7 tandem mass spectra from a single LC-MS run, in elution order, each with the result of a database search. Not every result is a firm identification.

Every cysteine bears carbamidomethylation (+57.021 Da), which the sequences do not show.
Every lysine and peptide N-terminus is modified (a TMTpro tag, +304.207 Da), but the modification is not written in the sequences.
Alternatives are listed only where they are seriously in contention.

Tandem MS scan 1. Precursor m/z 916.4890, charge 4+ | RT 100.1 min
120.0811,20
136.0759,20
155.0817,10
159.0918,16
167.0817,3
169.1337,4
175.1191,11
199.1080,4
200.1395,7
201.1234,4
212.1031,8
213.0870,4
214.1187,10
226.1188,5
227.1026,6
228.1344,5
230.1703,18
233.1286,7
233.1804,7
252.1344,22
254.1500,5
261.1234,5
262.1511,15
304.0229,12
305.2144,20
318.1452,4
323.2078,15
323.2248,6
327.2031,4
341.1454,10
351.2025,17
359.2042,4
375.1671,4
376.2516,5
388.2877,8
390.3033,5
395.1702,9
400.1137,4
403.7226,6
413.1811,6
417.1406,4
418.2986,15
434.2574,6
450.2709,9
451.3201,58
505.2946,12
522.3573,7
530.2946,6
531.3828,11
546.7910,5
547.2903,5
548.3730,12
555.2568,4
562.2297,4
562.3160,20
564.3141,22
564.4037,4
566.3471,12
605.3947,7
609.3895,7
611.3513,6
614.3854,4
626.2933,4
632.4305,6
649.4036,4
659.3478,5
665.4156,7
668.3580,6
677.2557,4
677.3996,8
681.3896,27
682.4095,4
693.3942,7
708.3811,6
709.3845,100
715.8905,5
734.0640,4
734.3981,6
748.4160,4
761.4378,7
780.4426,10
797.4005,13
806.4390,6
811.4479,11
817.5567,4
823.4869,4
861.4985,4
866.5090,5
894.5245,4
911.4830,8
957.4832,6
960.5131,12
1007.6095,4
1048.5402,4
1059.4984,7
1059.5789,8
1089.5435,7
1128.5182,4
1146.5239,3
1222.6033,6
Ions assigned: 451.32 = y1 +K | 566.35 = y2 +D | 665.42 = y3 +V | 780.44 = y4 +D | 911.48 = y5 +M | 1048.54 = y6 +H | 1222.60 = y8 +SS | 1089.54 = y19++ | 434.26 = b1 +E | 505.29 = b2 +A | 562.32 = b3 +G | 709.38 = b4 +F | 806.44 = b5 +P | 960.51 = b7 +PG | 1059.58 = b8 +V | 659.35 = y9-H2O++ | 681.39 = a4 | 252.13 = int. PPG | 254.15 = int. PGV | 318.15 = int. PGY | 327.20 = int. VNI | 351.20 = int. PPGV | 375.17 = int. PGYG | 450.27 = int. PPGVV | 564.31 = int. PPGVVN | 120.08 = imm F | 136.08 = imm Y | 305.21 = whole tag
Peptide: EAGFPPGVVNIVPGYGPTAGAAISSHMDVDK isolated at M+1
ID confidence: almost certain
Chemical formula: C152[13C]14H259N37[15N]4O49S
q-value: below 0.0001

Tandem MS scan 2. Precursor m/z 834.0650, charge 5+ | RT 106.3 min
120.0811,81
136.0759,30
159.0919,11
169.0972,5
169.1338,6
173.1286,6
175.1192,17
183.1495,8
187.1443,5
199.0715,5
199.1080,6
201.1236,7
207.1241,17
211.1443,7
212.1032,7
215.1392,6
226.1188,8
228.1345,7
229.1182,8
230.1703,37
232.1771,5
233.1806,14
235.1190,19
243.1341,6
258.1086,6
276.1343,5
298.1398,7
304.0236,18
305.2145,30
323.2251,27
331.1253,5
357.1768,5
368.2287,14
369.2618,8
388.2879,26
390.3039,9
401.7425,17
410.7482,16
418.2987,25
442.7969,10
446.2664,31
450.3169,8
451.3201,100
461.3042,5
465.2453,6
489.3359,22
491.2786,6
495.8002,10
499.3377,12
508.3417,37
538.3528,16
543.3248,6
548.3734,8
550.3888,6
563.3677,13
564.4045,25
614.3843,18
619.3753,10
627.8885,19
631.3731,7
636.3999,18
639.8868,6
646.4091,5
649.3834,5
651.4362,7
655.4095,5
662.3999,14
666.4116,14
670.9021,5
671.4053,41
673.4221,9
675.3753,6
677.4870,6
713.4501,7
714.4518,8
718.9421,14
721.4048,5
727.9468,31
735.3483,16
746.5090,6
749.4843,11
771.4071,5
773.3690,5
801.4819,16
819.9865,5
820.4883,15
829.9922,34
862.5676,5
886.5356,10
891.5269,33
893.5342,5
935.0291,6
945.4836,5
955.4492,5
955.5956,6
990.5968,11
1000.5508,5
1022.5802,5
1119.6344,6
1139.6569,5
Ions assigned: 451.32 = y1 +K | 508.34 = y2 +G | 636.40 = y3 +Q | 749.48 = y4 +I | 862.57 = y5 +L | 819.99 = y9++ | 935.03 = y11++ +TE | 1000.55 = y12++ +M | 369.26 = b1++ +K | 442.80 = b2++ +F | 499.34 = b3++ +I | 563.37 = b4++ +Q | 627.89 = b5++ +E | 671.41 = b6++ +S | 727.95 = b7++ +I | 801.48 = b8++ +F | 829.99 = b9++ +G | 886.54 = b10++ +L | 619.38 = y3-NH3 | 662.40 = b6-H2O++ | 718.94 = b7-H2O++ | 120.08 = imm F | 305.21 = whole tag | 820.49 = y9++ isotope
Peptide: KFIQESIFGLCPHMTEDNKDLIQGK isolated at M+1
ID confidence: almost certain
Chemical formula: C162[13C]28H306N38[15N]8O52S2
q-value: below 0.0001

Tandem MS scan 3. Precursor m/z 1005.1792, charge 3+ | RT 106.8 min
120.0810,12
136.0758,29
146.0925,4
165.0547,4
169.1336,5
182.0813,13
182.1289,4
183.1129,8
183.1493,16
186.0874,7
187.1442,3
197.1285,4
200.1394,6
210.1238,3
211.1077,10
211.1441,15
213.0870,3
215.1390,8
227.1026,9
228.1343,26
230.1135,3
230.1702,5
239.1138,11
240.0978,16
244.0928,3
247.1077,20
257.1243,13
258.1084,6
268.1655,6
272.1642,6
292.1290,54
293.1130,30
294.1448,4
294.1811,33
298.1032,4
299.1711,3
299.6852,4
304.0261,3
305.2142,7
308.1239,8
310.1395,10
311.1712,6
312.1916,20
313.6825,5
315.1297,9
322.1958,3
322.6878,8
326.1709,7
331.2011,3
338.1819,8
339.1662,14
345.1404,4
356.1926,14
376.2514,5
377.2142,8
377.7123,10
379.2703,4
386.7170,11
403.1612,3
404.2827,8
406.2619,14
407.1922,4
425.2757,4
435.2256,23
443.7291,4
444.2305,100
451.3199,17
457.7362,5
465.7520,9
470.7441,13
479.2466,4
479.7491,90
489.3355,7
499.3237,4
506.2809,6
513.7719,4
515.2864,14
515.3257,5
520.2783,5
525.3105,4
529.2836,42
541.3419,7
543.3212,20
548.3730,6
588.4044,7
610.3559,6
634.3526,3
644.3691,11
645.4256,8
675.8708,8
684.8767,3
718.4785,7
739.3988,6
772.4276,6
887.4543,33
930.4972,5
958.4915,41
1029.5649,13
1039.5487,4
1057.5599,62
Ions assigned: 182.08 = y1 +Y | 310.14 = y2 +Q | 406.26 = b1 +T | 543.32 = b2 +H | 272.16 = b2++ | 644.37 = b3 +T | 322.69 = b3++ | 772.43 = b4 +Q | 386.72 = b4++ | 887.45 = b5 +D | 444.23 = b5++ | 958.49 = b6 +A | 479.75 = b6++ | 1057.56 = b7 +V | 529.28 = b7++ | 634.35 = b9++ +PL | 684.88 = b10++ +T | 292.13 = y2-H2O | 293.11 = y2-NH3 | 525.31 = b2-H2O | 313.68 = b3-H2O++ | 377.71 = b4-H2O++ | 435.23 = b5-H2O++ | 470.74 = b6-H2O++ | 1039.55 = b7-H2O | 520.28 = b7-H2O++ | 675.87 = b10-H2O++ | 515.33 = a2 | 930.50 = a6 | 1029.56 = a7 | 169.13 = int. VP-CO | 183.15 = int. PL-CO | 186.09 = int. GQ | 187.14 = int. LT-CO | 197.13 = int. VP | 200.14 = int. VQ-CO | 211.14 = int. PL | 215.14 = int. LT | 228.13 = int. VQ | 230.11 = int. TQ | 239.11 = int. HT | 240.10 = int. QE-H2O | 244.09 = int. QD | 257.12 = int. QQ | 258.11 = int. QE | 268.17 = int. AVP | 294.18 = int. PLT-H2O | 299.17 = int. LGQ | 308.12 = int. SGY | 312.19 = int. PLT | 315.13 = int. QDA | 345.14 = int. TQD | 356.19 = int. VQQ | 407.19 = int. SGYV | 425.28 = int. PLTL | 610.36 = int. PLTLGQ | 120.08 = imm F | 136.08 = imm Y | 305.21 = whole tag
Peptide: THTQDAVPLTLGQEFSGYVQQVQY
ID confidence: highly likely
Chemical formula: C129[13C]7H206N32[15N]2O43
Precursor error: +0.1 ppm
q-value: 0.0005

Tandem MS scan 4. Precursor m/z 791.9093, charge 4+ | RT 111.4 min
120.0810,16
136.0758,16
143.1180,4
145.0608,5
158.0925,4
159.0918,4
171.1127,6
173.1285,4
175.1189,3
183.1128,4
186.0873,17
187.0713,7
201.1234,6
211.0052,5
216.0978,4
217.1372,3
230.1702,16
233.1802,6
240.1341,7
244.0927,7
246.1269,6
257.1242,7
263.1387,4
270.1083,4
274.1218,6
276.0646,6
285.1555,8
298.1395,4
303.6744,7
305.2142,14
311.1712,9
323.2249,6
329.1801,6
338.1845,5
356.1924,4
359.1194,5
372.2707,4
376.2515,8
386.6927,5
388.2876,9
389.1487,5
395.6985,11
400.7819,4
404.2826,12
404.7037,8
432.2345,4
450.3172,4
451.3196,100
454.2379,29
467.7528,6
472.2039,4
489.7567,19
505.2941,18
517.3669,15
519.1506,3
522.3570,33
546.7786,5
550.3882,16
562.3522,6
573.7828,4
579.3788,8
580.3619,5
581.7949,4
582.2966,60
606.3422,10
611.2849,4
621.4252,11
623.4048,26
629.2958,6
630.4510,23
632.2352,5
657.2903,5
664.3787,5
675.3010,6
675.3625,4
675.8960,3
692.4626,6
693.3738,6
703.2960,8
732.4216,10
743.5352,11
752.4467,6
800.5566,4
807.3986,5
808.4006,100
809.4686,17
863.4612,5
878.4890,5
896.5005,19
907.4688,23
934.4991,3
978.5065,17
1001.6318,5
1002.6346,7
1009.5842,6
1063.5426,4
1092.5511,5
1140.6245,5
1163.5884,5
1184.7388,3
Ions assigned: 451.32 = y1 +K | 522.36 = y2 +A | 623.40 = y3 +T | 752.45 = y4 +E | 809.47 = y5 +G | 896.50 = y6 +S | 1009.58 = y7 +L | 376.25 = b1 +A | 505.29 = b2 +E | 606.34 = b3 +T | 693.37 = b4 +S | 808.40 = b5 +D | 907.47 = b6 +V | 978.51 = b7 +A | 1092.55 = b8 +N | 1163.59 = b9 +A | 878.49 = y6-H2O | 675.36 = b4-H2O | 244.09 = int. DGA | 257.12 = int. ANA | 285.16 = int. VAN | 356.19 = int. VANA | 359.12 = int. DGAD | 389.15 = int. DCI | 305.21 = whole tag
Peptide: AETSDVANAVLDGADCIM(ox)LSGETAK isolated at M+2
ID confidence: highly likely
Chemical formula: C119[13C]14H222N30[15N]4O49S2
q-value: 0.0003

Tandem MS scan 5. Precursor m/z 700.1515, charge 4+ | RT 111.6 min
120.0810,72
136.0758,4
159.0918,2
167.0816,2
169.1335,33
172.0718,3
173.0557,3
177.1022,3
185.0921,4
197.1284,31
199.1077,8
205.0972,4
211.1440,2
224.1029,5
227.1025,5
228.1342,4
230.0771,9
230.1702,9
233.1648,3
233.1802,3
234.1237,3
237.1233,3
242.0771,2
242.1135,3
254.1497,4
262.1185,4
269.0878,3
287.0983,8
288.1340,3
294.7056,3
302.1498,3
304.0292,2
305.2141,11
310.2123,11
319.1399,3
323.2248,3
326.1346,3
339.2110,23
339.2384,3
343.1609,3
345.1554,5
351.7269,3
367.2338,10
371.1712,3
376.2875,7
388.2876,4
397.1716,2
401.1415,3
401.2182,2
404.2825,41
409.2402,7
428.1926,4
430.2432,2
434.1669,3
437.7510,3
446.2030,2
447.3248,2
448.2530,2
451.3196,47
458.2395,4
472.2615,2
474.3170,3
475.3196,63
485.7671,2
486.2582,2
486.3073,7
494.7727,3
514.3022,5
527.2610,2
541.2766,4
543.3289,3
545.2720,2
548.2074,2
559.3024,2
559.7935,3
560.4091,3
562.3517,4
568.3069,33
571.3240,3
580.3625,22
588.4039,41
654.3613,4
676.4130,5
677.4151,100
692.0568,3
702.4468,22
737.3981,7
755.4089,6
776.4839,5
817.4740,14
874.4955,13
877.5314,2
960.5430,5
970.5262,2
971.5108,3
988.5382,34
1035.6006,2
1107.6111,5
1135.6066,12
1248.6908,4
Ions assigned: 451.32 = y1 +K | 580.36 = y2 +E | 677.42 = y3 +P | 339.21 = y3++ | 776.48 = y4 +V | 877.53 = y5 +T | 1035.60 = y7 +GT | 404.28 = b1 +V | 475.32 = b2 +A | 588.40 = b3 +L | 702.45 = b4 +N | 817.47 = b5 +D | 874.50 = b6 +G | 988.54 = b7 +N | 1135.61 = b8 +F | 1248.69 = b9 +I | 562.35 = y2-H2O | 970.53 = b7-H2O | 971.51 = b7-NH3 | 376.29 = a1 | 447.32 = a2 | 560.41 = a3 | 960.54 = a7 | 1107.61 = a8 | 169.13 = int. PV-CO | 172.07 = int. GN | 173.06 = int. DG | 177.10 = int. GF-CO | 197.13 = int. PV | 199.11 = int. PE-CO | 205.10 = int. GF | 211.14 = int. IP | 227.10 = int. PE | 228.13 = int. LN | 230.08 = int. ND | 234.12 = int. NF-CO | 262.12 = int. NF | 287.10 = int. NDG | 310.21 = int. IPV | 319.14 = int. GNF | 343.16 = int. LND | 367.23 = int. PVLG | 401.14 = int. NDGN | 434.17 = int. DGNF | 514.30 = int. PVLGF | 571.32 = int. PVLGFG | 120.08 = imm F | 305.21 = whole tag
Peptide: VALNDGNFIPVLGFGTTVPEK isolated at M+1
ID confidence: almost certain
Chemical formula: C117[13C]14H208N26[15N]4O36
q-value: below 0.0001

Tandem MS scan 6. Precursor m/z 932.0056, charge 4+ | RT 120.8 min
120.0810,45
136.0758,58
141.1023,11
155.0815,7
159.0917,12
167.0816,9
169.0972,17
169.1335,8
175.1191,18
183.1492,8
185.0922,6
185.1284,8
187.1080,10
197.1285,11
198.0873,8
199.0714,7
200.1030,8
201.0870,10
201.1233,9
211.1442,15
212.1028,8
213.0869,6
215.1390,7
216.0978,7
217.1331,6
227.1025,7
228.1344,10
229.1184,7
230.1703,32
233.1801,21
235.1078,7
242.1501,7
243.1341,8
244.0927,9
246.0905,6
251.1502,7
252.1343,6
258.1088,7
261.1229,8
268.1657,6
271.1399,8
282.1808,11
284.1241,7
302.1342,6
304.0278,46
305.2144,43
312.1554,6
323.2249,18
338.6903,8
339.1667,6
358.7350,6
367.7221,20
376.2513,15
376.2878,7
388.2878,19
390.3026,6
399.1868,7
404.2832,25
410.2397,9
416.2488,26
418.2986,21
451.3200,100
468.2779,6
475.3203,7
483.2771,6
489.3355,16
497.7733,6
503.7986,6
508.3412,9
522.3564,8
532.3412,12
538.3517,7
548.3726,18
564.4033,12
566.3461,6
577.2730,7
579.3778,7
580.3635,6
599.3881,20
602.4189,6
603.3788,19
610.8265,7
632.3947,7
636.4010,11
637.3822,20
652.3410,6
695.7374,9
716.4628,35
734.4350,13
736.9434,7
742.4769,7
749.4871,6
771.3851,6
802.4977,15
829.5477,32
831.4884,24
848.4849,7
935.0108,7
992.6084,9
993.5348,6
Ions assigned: 175.12 = y1 +R | 418.30 = b1 +L | 475.32 = b2 +G | 532.34 = b3 +G | 603.38 = b4 +A | 716.46 = b5 +I | 829.55 = b6 +L | 390.30 = a1 | 159.09 = imm W | 305.21 = whole tag
Peptide: LGGAILWLSGQAETQDQGAARVAAALDDGSALHR isolated at M+2
ID confidence: about even

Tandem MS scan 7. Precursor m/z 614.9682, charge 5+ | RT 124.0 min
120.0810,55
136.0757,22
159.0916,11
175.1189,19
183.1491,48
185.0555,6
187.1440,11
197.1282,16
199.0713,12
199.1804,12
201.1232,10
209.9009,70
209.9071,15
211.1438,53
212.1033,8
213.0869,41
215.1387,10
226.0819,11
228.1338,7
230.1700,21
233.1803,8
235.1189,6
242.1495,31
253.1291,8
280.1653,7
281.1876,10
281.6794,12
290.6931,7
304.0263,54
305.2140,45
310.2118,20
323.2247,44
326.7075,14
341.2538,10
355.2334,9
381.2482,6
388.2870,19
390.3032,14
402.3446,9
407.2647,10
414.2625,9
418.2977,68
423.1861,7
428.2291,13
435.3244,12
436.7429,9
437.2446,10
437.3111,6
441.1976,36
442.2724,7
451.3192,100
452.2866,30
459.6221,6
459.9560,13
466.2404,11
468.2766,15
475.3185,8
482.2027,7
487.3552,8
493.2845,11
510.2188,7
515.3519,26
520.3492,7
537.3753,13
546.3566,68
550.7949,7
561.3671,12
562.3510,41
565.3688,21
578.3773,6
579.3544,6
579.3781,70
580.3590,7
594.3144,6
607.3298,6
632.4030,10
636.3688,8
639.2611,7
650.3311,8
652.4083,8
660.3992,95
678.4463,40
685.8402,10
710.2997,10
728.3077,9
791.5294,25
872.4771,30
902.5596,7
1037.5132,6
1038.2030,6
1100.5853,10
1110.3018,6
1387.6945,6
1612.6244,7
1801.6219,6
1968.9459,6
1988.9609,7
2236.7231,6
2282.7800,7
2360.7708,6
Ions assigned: 451.32 = y1 +K | 579.38 = y2 +Q | 678.45 = y3 +V | 791.53 = y4 +L | 418.30 = b1 +L | 546.36 = b2 +Q | 660.40 = b3 +N | 872.48 = b5 +PD | 1100.59 = b7 +LD | 1387.69 = b10 +SEA | 561.37 = y2-H2O | 562.35 = y2-NH3 | 281.68 = y2-NH3++ | 902.56 = y5-NH3 | 390.30 = a1 | 632.40 = a3 | 355.23 = int. LLQ | 437.31 = int. LPLL | 441.20 = int. PDLD | 452.29 = int. PLLQ | 565.37 = int. PLLQL | 305.21 = whole tag
Peptide: LQNPDLDSEALLTLPLLQLVQK isolated at M+1
ID confidence: highly likely
Chemical formula: C127[13C]14H239N29[15N]4O41
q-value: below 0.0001

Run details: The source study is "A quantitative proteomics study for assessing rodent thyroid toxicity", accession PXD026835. The sample material stems from Rattus norvegicus. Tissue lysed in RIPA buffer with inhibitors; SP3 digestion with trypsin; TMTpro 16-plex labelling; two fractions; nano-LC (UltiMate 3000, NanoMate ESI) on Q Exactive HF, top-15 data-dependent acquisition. Conditions of this sample: strain: Wistar (RjHan:WI), male; material: liver; fraction: 2. The digestion used trypsin. Tandem mass spectra were obtained on Q Exactive HF by means of HCD fragmentation.